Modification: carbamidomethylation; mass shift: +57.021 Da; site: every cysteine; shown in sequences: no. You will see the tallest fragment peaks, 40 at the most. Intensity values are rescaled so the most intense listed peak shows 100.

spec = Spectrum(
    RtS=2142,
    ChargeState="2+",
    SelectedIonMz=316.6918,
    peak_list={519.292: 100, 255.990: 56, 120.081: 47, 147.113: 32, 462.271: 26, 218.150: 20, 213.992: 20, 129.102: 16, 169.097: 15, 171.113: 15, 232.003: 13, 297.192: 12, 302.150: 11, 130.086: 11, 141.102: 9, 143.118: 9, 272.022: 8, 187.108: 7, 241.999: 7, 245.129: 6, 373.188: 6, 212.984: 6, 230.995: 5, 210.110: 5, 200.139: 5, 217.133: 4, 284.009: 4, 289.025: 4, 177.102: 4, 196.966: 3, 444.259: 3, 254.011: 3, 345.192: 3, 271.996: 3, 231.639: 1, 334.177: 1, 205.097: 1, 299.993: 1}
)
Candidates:
1. LGFPAK	0.85
Chemical formula: C31H49N7O7
Theoretical neutral mass: 631.3693 Da
Error: -0.5 ppm
Protein's organism: Homo sapiens
Measured neutral mass: 631.369 Da
Residues whose order the peaks leave open: F3-P4
Interpreted peaks: 120.081 (F immonium), 129.102 (y1-H2O+), 130.086 (y1-NH3+), 141.102 (internal PA-CO), 143.118 (a2+), 147.113 (y1+), 169.097 (internal PA), 171.113 (b2+), 177.102 (internal GF-CO), 200.139 (y2-H2O+), 205.097 (internal GF), 217.133 (internal FP-CO), 218.150 (y2+), 231.639 (y4++), 245.129 (internal FP), 297.192 (y3-H2O+), 302.150 (internal GFP), 373.188 (internal GFPA), 444.259 (y4-H2O+), 462.271 (y4+), 519.292 (y5+)

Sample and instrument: The sample was obtained from Homo sapiens. The peptides result from digestion with trypsin. Dissociation method: HCD.